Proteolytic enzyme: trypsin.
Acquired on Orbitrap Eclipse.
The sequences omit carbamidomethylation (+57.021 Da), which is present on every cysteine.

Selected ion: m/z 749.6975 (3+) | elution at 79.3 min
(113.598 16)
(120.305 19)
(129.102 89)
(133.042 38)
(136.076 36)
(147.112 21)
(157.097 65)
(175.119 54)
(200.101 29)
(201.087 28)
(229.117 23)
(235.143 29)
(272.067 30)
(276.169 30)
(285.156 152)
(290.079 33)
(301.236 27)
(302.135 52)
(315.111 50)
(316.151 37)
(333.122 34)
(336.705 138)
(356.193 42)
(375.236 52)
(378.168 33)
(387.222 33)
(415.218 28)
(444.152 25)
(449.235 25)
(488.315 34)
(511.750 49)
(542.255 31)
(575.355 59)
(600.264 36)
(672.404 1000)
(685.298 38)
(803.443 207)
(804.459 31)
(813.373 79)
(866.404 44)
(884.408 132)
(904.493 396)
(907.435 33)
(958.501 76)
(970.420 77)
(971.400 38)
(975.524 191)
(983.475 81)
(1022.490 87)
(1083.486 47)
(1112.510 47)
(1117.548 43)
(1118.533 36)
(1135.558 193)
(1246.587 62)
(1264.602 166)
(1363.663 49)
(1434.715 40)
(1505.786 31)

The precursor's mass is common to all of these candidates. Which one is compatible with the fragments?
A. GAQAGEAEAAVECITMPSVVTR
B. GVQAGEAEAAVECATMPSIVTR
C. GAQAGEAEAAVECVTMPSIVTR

Pick B, GVQAGEAEAAVECATMPSIVTR.

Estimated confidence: 0.99
Matched peaks:
a2: 129.102
imm C(cam): 133.042
b2: 157.097
y1: 175.119
internal QA: 200.101
internal EA: 201.087
internal VE: 229.117
internal EC-H2O: 272.067
y2: 276.169
b3: 285.156
internal EC: 290.079
internal CAT-H2O: 315.111
internal CAT: 333.122
y6 2+: 336.705
b4: 356.193
y3: 375.236
y4: 488.315
b6: 542.255
y5: 575.355
y6: 672.404
y7: 803.443
b9: 813.373
b10-H2O: 866.404
b10: 884.408
y8: 904.493
y9-NH3: 958.501
y9: 975.524
b11: 983.475
b12: 1112.510
y10-H2O: 1117.548
y10-NH3: 1118.533
y10: 1135.558
y11-H2O: 1246.587
y11: 1264.602
y12: 1363.663
y13: 1434.715